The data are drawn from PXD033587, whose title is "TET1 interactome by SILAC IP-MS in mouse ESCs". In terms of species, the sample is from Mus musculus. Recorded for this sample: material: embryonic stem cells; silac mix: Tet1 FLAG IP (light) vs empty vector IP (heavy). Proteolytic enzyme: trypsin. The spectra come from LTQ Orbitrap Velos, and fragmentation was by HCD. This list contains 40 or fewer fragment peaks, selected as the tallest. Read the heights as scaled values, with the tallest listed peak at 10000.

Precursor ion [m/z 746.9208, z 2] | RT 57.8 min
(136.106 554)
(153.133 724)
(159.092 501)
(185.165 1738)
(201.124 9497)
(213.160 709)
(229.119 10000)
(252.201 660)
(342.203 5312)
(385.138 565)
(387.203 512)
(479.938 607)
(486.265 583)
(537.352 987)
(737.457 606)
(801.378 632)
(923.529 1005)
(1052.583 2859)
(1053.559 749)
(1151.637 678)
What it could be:
1. DILVEADSLWVVK(+6.02) [0.99]
Chemical formula: C63[13C]6H111N15O21
Calculated monoisotopic mass: 1491.8280 Da
Precursor mass error: -0.7 ppm
Intensity explained: 92%
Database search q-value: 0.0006
Protein's organism: Mus musculus
Order not shown by the fragments: D1-I2, A6-D7, S8-L9, W10-V11
Annotation: y1-NH3 136.106, y1 153.133, imm W 159.092, int(LV-CO) 185.165, a2 201.124, int(LV) 213.160, b2 229.119, y2 252.201, b3 342.203, int(SLW) 387.203, y4 537.352, y6 737.457, y8 923.529, y9 1052.583, y10 1151.637